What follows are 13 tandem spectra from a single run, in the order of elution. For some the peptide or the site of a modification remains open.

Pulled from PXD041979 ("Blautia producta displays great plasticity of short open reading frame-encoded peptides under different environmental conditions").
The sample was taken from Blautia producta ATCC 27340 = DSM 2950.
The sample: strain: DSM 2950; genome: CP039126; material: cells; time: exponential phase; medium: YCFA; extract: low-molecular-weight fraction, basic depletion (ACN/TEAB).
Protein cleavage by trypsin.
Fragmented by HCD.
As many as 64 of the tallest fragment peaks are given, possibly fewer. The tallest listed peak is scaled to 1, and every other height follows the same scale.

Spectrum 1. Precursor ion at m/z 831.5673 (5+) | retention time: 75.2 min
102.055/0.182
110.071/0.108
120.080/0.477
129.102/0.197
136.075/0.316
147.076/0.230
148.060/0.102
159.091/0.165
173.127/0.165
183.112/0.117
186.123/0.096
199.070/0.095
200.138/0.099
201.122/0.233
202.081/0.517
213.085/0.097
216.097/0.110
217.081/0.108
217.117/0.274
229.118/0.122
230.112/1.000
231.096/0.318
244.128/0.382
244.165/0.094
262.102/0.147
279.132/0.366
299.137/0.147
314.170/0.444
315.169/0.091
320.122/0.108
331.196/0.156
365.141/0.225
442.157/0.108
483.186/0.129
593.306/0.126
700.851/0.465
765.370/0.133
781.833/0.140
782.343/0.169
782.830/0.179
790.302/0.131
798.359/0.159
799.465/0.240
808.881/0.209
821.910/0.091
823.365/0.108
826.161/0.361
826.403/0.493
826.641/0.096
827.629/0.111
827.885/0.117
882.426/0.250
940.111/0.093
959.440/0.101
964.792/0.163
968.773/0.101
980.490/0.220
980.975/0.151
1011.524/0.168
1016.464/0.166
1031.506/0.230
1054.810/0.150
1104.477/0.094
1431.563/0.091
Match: SNYYDFNSDNNNN(deam)ELSHYPVFSEGSASSPDPDKKPSK at M+2 (confidence 20%); SNYYDFNSDNNN(deam)NELSHYPVFSEGSASSPDPDKKPSK at M+2 (confidence 15%); SNYYDFNSDNN(deam)NNELSHYPVFSEGSASSPDPDKKPSK at M+2 (confidence 15%); SNYYDFNSDN(deam)NNNELSHYPVFSEGSASSPDPDKKPSK at M+2 (confidence 15%)
Peak identities for the first candidate: immonium E (102.055); immonium H (110.071); immonium F (120.080); y1-H2O (129.102); immonium Y (136.075); b2 (202.081); internal GSA (216.097); y2-NH3 (217.117); y3-NH3 (314.170); y3 (331.196); b3 (365.141); internal YYD (442.157); y11 2+ (593.306); y14 2+ (700.851); y15 2+ (765.370); b6 (790.302); y7 (799.465); y16 2+ (808.881); y17 2+ (882.426); y26 3+ (940.111); y19 2+ (980.490)

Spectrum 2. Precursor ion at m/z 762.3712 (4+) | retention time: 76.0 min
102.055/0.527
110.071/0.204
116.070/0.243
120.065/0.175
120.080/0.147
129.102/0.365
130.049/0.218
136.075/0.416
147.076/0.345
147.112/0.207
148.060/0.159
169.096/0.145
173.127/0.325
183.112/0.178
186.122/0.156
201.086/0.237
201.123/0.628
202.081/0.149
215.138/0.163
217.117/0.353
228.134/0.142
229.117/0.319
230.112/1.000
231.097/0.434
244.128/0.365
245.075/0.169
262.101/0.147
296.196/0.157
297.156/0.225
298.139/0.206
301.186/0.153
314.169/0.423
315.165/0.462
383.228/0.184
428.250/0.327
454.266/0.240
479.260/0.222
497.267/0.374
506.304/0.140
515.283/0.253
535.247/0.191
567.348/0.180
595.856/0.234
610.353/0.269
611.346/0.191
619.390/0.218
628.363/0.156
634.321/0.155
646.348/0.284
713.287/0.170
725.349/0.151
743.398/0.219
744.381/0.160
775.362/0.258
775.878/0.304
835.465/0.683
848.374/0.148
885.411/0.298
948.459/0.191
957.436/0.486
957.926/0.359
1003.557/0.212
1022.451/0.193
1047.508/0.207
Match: VGVIHITDPAEGSGYTYTHDQGIVEMQK at M+1 (confidence 90%)
Modified residues: none | Intensity explained: 29% | Species: Blautia producta | Order not fixed by the main ion series: V1-H5, T7-D8, P9-A10, G12-S13, G14-Y15, T16-H19, D20-I23, E25-Q27
Peak identities: immonium E (102.055); immonium H (110.071); a2 (129.102); immonium Y (136.075); y1 (147.112); internal GSG (202.081); internal PAE (298.139); b5 (506.304); y4 (535.247); b6 (619.390); y5 (634.321); y13 2+ (775.362); b8 (835.465); y14-NH3 2+ (848.374); y15 2+ (885.411); y17 2+ (957.436); b10 (1003.557); y9 (1047.508)

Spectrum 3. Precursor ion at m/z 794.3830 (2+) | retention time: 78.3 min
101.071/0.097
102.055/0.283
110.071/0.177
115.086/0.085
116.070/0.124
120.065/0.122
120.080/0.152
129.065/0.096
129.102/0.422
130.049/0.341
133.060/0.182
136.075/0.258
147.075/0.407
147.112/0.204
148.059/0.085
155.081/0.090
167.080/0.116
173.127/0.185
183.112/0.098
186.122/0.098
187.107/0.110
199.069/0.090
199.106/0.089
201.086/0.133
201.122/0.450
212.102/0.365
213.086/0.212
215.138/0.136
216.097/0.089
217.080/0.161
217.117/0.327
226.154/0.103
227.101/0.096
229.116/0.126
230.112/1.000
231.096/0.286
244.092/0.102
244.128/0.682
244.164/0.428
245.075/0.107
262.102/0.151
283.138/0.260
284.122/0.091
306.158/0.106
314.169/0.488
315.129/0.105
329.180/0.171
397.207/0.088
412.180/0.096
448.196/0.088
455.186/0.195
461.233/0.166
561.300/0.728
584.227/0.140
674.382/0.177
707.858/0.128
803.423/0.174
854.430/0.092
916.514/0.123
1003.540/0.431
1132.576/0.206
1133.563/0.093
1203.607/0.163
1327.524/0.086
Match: GDPNAESIELPGYPK at M+1 (confidence 90%)
Modified residues: none | Intensity explained: 36% | Species: Blautia producta | Order not fixed by the main ion series: G1-D2, P3-N4, P11-Y13
Peak identities: immonium E (102.055); y1-H2O (129.102); immonium Y (136.075); y1 (147.112); y2-H2O (226.154); y2 (244.164); internal PNA (283.138); internal NAE (315.129); internal ELPG (397.207); internal PNAE (412.180); b5 (455.186); y5 (561.300); b6 (584.227); y6 (674.382); y13 2+ (707.858); y7 (803.423); y8 (916.514); y9 (1003.540); y10 (1132.576); y11 (1203.607)

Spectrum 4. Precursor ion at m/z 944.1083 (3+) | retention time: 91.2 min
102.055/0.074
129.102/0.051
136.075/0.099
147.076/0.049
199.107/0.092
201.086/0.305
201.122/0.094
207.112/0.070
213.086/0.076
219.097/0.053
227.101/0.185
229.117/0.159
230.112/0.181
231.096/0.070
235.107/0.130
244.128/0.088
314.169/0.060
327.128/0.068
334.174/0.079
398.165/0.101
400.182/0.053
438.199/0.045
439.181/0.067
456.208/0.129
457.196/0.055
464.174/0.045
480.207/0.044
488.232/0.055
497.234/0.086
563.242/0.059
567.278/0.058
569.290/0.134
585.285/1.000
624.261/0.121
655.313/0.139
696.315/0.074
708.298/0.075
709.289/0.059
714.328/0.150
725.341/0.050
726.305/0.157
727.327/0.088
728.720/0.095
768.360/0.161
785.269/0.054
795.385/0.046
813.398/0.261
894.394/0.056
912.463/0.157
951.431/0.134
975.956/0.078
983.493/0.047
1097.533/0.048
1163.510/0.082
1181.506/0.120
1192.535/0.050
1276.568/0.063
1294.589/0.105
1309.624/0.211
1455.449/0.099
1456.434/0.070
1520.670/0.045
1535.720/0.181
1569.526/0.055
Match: VNGQ(deam)YYPAGTEIPEPDNAVVEPPEDK at M+1 (confidence 90%)
Modified residues: deamidation on Q4 | Intensity explained: 76% | Species: Blautia producta | Order not fixed by the main ion series: V1-Q4, P7-A8, G9-E11, P13-E14, P15-D16, P23-K26
Peak identities: immonium E (102.055); y1-H2O (129.102); immonium Y (136.075); internal PE-CO (199.107); internal VE-CO (201.122); internal PD (213.086); internal PE (227.101); internal VE (229.117); internal AGT (230.112); internal TE (231.096); y2-H2O (244.128); internal PDN (327.128); internal PDNA (398.165); b4 (400.182); internal PEPD (439.181); internal PAGTE (456.208); internal NGQ(deam)Y (464.174); y4 (488.232); internal PDNAV (497.234); b5 (563.242); y5-H2O (567.278); internal PAGTEI (569.290); y5 (585.285); internal PEPDNA (624.261); y12 2+ (655.313); y6-H2O (696.315); b6-H2O (708.298); b6-NH3 (709.289); y6 (714.328); b6 (726.305); y14 2+ (768.360); y7-H2O (795.385); y7 (813.398); b8 (894.394); y8 (912.463); y9 (983.493); y10 (1097.533); b11-H2O (1163.510); b11 (1181.506); b12-H2O (1276.568); b12 (1294.589); y12 (1309.624); b14 (1520.670); y14 (1535.720)

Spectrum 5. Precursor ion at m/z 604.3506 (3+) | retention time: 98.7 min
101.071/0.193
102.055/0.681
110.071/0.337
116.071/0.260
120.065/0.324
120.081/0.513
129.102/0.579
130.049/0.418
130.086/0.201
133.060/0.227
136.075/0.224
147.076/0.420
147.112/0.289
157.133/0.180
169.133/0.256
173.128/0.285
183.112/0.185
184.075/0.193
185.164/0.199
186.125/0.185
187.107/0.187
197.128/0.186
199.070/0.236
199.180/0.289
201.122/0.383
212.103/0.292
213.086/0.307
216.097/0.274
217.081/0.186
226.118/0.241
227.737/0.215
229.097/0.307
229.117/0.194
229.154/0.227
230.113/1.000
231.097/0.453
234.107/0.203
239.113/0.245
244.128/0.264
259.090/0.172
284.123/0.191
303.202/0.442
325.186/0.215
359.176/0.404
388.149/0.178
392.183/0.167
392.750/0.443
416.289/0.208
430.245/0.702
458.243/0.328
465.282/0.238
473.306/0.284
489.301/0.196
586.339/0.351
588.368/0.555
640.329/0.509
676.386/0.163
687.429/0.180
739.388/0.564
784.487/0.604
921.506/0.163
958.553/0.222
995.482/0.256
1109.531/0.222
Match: VPQVSEVLSSPVVSLAAK at M+1 (confidence 99%)
Modified residues: none | Intensity explained: 32% | Species: Blautia producta | Order not fixed by the main ion series: V1-P2, V4-E6, S14-A17
Peak identities: immonium Q (101.071); immonium E (102.055); y1-H2O (129.102); y1-NH3 (130.086); y1 (147.112); a2 (169.133); b2 (197.128); y2-NH3 (201.122); b3 (325.186); y8 2+ (392.750); y5 (489.301); y6 (588.368); b6 (640.329); y7 (687.429); b7 (739.388); y8 (784.487); b9-H2O (921.506); y10 (958.553)

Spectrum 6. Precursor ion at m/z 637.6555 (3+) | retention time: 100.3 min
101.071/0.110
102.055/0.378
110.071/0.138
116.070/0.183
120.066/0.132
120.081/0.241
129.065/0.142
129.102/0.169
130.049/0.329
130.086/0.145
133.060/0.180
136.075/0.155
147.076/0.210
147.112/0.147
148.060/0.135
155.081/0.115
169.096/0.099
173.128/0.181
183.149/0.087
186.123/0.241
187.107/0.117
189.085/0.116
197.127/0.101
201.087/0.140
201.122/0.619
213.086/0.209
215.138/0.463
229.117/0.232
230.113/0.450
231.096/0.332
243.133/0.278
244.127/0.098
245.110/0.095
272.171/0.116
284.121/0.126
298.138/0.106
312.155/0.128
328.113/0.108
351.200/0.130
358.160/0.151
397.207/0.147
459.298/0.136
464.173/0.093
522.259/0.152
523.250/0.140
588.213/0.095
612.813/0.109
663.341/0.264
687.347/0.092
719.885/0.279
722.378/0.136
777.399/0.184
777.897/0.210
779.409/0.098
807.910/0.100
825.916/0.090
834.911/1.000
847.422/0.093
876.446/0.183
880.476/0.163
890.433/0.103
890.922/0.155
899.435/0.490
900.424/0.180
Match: none found

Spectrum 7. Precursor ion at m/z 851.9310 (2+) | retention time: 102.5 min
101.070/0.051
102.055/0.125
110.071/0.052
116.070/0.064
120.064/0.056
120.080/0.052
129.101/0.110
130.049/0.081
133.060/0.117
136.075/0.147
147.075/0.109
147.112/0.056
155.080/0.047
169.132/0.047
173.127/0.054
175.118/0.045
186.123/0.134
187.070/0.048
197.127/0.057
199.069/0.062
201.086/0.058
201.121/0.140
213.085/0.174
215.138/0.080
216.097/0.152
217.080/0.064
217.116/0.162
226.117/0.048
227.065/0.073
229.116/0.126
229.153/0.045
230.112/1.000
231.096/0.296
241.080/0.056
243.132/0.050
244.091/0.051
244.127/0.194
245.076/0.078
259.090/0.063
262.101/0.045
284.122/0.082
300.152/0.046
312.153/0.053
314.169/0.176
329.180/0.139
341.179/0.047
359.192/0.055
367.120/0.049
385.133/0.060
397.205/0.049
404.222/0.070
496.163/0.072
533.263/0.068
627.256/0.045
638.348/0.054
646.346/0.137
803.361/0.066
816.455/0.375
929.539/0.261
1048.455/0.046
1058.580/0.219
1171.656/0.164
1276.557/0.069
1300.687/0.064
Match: EDGTELELGILEQTR (confidence 99%)
Modified residues: none | Intensity explained: 28% | Species: Blautia producta | Order not fixed by the main ion series: E1-D2, G3-T4, G9-I10, Q13-T14
Peak identities: immonium Q (101.070); a1 (102.055); y1 (175.118); a2 (217.080); b2-H2O (227.065); b2 (245.076); internal ELG (300.152); b4-H2O (385.133); y3 (404.222); y4 (533.263); b6-H2O (627.256); y5 (646.346); y7 (816.455); y8 (929.539); y9 (1058.580); y10 (1171.656); y11 (1300.687)

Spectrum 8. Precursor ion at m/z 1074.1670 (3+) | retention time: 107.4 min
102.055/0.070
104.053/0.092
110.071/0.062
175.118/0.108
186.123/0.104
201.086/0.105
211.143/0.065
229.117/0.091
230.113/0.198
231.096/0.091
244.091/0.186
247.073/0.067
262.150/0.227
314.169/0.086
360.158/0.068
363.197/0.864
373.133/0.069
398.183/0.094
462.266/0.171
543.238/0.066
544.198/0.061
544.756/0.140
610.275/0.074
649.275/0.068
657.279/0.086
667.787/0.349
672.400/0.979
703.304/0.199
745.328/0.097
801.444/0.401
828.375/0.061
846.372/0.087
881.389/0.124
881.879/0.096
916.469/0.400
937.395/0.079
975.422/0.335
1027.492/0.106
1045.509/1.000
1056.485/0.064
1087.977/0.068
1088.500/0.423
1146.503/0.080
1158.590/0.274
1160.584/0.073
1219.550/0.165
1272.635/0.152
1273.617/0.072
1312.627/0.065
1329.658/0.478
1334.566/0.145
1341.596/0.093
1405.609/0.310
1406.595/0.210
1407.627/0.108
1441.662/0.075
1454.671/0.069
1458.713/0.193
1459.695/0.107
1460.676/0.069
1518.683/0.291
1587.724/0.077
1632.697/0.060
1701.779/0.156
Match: M(ox)IHPSYTELMDAINEEGNIEDEPLVTSR at M+1 (confidence 98%)
Modified residues: oxidation on M1 | Intensity explained: 83% | Species: Blautia producta | Order not fixed by the main ion series: M1-H3, P4-Y6, P23-L24
Peak identities: immonium E (102.055); immonium M (104.053); immonium H (110.071); y1 (175.118); internal PL (211.143); internal TE (231.096); internal NE (244.091); internal MD (247.073); y2 (262.150); internal LMD (360.158); y3 (363.197); internal NEE (373.133); b3 (398.183); y4 (462.266); b9 2+ (544.756); b10 2+ (610.275); b11 2+ (667.787); y6 (672.400); b12 2+ (703.304); b6 (745.328); y7 (801.444); b7-H2O (828.375); b7 (846.372); b15 2+ (881.389); y8 (916.469); b16-NH3 2+ (937.395); b8 (975.422); y9-H2O (1027.492); y9 (1045.509); b19 2+ (1087.977); b9 (1088.500); y10 (1158.590); b10 (1219.550); y11 (1272.635); y12-NH3 (1312.627); y12 (1329.658); b11 (1334.566); b12 (1405.609); y13-NH3 (1441.662); y13 (1458.713); b13 (1518.683); y14 (1587.724); y15 (1701.779)

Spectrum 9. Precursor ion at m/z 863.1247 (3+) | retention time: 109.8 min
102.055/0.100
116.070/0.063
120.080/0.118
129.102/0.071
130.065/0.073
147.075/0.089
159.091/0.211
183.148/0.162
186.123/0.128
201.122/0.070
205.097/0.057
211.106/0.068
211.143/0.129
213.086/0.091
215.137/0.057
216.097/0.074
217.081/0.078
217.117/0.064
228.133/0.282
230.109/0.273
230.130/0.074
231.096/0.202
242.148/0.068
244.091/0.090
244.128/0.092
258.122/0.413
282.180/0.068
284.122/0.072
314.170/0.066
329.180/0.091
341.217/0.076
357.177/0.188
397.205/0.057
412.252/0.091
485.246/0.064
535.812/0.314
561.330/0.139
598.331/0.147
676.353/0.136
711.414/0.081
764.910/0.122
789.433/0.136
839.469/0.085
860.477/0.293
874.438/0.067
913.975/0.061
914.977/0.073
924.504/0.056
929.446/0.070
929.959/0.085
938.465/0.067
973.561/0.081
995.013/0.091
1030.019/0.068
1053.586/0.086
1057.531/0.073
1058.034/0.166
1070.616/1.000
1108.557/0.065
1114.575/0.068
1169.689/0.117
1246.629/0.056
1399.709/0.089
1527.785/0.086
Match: WAVQLIQSNFDN(deam)VPLALDTANKK at M+1 (confidence 90%)
Modified residues: deamidation on N12 | Intensity explained: 65% | Species: Blautia producta | Order not fixed by the main ion series: W1-A2, V3-Q4, S8-F10, D11-N12, T19-K23
Peak identities: immonium F (120.080); y1-H2O (129.102); immonium W (159.091); internal PL-CO (183.148); internal PL (211.143); internal QS (216.097); internal DT (217.081); internal VQ (228.133); a2 (230.130); internal QL (242.148); b2 (258.122); internal PLA (282.180); internal IQS (329.180); internal VQL (341.217); internal AVQL (412.252); b4 (485.246); y10 2+ (535.812); y5 (561.330); b5 (598.331); y6 (676.353); b6 (711.414); y14-H2O 2+ (764.910); y7 (789.433); b7 (839.469); y8 (860.477); y16 2+ (874.438); y17-NH3 2+ (929.959); y17 2+ (938.465); y9 (973.561); y18 2+ (995.013); y10-NH3 (1053.586); y10 (1070.616); y11 (1169.689); y13 (1399.709)

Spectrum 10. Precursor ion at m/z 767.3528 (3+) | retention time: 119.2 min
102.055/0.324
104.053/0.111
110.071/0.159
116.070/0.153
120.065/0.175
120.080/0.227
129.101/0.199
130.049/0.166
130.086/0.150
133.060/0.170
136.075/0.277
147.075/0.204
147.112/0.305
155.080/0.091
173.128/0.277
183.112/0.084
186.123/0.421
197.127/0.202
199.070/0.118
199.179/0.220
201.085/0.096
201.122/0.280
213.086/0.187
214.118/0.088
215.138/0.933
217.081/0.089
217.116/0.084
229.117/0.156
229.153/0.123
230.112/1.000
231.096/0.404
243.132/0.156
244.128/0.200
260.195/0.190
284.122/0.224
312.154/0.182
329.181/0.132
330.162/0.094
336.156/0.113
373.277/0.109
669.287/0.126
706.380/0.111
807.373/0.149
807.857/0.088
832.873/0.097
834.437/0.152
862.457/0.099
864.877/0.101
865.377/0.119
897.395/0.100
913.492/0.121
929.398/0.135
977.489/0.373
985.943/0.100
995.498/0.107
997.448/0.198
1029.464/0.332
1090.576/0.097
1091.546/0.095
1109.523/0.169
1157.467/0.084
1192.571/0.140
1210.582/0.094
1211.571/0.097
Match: EISLEDSFTMYQQGM(ox)ELLK with a sodium ion in place of a proton (+21.982 Da); the site is not settled (confidence 90%)
Species: Blautia producta
Peak identities: a1 (102.055); immonium M (104.053); immonium F (120.080); y1-H2O (129.101); y1-NH3 (130.086); immonium Y (136.075); y1 (147.112); a2 (215.138); b2 (243.132); y2 (260.195); b3-H2O (312.154); b3 (330.162); internal SFT (336.156); y3 (373.277); y6 (706.380); y7 (834.437); y14 2+ (864.877); y14 2+ iso1 (865.377); y15-CH4SO 2+ (897.395); y15 2+ (929.398); y16 2+ (985.943); y17 2+ (1029.464); b10-H2O (1157.467)

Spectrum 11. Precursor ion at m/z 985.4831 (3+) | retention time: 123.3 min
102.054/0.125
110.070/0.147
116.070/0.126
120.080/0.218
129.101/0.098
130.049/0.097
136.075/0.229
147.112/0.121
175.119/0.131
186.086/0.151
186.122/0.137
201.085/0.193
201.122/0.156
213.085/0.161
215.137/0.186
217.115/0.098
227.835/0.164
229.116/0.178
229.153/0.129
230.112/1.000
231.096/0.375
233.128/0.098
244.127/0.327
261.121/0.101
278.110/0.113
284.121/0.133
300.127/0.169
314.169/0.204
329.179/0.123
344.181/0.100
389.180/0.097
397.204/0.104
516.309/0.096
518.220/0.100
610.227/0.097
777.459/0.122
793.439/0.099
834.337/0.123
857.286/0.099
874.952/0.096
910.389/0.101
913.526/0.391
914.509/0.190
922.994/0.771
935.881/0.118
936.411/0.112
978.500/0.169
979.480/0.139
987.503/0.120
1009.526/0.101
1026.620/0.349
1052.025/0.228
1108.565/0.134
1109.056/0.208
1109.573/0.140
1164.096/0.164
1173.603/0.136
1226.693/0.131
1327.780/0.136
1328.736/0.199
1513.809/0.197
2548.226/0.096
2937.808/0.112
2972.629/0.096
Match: ANNYM(ox)QLEEPYAGETTVLHFLEVLR at M+1 (confidence 95%)
Modified residues: oxidation on M5 | Intensity explained: 40% | Species: Blautia producta | Order not fixed by the main ion series: A1-N2, Y4-M5, P10-A12, G13-E14, T15-V17, H19-L21, E22-L24
Peak identities: immonium E (102.054); immonium H (110.070); immonium F (120.080); immonium Y (136.075); y1 (175.119); b2 (186.086); b3 (300.127); internal M(ox)QL (389.180); y4 (516.309); internal PYAGE (518.220); b5 (610.227); b7-NH3 (834.337); y7 (913.526); y16 2+ (922.994); y17-H2O 2+ (978.500); precursor-NH3 3+ (979.480); y17 2+ (987.503); y8 (1026.620); y18 2+ (1052.025); y19 2+ (1108.565); y20-NH3 2+ (1164.096); y11 (1327.780); y13 (1513.809)

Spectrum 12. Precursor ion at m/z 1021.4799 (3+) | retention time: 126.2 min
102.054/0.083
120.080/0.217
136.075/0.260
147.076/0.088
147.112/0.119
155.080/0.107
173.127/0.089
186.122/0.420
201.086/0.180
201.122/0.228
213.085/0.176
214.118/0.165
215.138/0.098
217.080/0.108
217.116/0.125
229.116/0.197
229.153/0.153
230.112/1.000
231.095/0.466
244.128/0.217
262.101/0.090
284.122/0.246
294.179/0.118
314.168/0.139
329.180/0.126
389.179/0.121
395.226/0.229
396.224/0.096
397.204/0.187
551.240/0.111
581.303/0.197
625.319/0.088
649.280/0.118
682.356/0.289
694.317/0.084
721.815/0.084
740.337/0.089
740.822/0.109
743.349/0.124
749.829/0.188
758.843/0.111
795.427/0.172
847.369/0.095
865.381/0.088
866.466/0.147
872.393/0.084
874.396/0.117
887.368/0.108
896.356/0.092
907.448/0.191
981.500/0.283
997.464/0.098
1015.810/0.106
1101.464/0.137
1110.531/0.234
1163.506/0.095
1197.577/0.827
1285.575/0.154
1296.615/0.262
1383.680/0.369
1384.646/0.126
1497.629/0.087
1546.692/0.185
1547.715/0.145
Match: VN(deam)GDDKLENDLATEYSVSEDALTWTFK at M+1 (confidence 90%)
Modified residues: deamidation on N2 | Intensity explained: 56% | Species: Blautia producta | Order not fixed by the main ion series: V1-L7, N9-D10, L11-A12, T13-Y15
Peak identities: immonium E (102.054); immonium F (120.080); immonium Y (136.075); y1 (147.112); internal DL-CO (201.122); internal TE-H2O (213.085); internal LT (215.138); internal SE (217.080); internal DL (229.116); internal TE (231.095); a3 (244.128); y2 (294.179); internal TWT (389.179); y3 (395.226); b10 2+ (551.240); y4 (581.303); y5 (682.356); b7 (743.349); b14-NH3 2+ (749.829); y6 (795.427); y7 (866.466); b8 (872.393); b16-H2O 2+ (874.396); y8 (981.500); b10 (1101.464); y9 (1110.531); y10 (1197.577); b12 (1285.575); y11 (1296.615); y12 (1383.680); b25 2+ (1384.646); b14-H2O (1497.629)

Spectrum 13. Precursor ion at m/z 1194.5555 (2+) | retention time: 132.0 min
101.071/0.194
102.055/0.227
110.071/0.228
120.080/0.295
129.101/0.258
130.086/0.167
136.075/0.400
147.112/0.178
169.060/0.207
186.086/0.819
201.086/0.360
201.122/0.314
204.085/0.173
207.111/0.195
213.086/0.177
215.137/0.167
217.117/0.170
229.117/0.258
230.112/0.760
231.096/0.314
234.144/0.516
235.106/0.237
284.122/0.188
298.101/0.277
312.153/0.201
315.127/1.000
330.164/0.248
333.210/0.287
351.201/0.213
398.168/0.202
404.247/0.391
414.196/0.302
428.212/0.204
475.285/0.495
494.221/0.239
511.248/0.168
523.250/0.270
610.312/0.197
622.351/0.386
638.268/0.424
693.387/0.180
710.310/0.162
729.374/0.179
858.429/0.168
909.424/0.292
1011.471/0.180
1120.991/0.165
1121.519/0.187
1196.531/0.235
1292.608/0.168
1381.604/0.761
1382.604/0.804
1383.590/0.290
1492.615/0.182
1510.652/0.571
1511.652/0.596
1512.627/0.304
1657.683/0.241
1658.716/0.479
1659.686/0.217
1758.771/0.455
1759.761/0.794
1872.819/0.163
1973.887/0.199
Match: GQEVTLTFEGEDEEEAFAAVSK at M+2 (confidence 99%)
Modified residues: none | Intensity explained: 62% | Species: Blautia producta | Order not fixed by the main ion series: G1-Q2, T5-L6, G10-E15
Peak identities: immonium Q (101.071); immonium E (102.055); immonium F (120.080); y1-H2O (129.101); y1-NH3 (130.086); y1 (147.112); b2-NH3 (169.060); b2 (186.086); internal EA (201.086); internal VT (201.122); internal TL (215.137); y2-NH3 (217.117); internal EV (229.117); y2 (234.144); b3-NH3 (298.101); internal EVT-H2O (312.153); b3 (315.127); internal EVT (330.164); y3 (333.210); y4 (404.247); b4 (414.196); y5 (475.285); b6-H2O (610.312); y6 (622.351); y7 (693.387); b7 (729.374); b8-H2O (858.429); y13 (1381.604); y13 iso1 (1382.604); y14-H2O (1492.615); y14 (1510.652); y14 iso1 (1511.652); y16 (1758.771); y16 iso1 (1759.761)